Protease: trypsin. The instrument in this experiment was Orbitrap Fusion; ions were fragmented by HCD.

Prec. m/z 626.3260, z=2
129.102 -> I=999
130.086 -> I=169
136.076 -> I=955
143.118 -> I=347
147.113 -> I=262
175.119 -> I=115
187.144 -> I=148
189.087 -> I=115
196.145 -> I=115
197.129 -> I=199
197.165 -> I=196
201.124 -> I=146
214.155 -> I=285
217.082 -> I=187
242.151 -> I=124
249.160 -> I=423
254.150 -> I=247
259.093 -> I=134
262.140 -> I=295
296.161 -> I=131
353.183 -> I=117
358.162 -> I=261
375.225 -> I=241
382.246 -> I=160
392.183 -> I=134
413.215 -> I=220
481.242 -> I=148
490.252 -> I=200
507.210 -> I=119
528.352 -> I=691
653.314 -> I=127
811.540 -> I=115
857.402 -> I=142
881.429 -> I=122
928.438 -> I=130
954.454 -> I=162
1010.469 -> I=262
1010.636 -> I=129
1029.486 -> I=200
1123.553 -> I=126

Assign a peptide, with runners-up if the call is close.
KIEDLYDLDK
Reliability: 99%

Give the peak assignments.
147.113: y_1; 262.140: y_2; 375.225: y_3; 490.252: y_4; 653.314: y_5; 881.429: y_7; 1010.469: y_8; 1123.553: y_9; 129.102: y_1-H2O; 130.086: y_1-NH3; 358.162: IED internal; 392.183: DLY internal; 507.210: DLYD internal; 136.076: Y immonium

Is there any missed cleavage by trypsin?
1 found, after K1.

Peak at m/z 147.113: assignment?
The identity of the m/z 147.113 peak is y_1: the last residue (K), charge 1+.

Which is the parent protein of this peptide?
Tetratricopeptide repeat protein (HMPREF0397_0477, D5RB92), residues 8 to 17.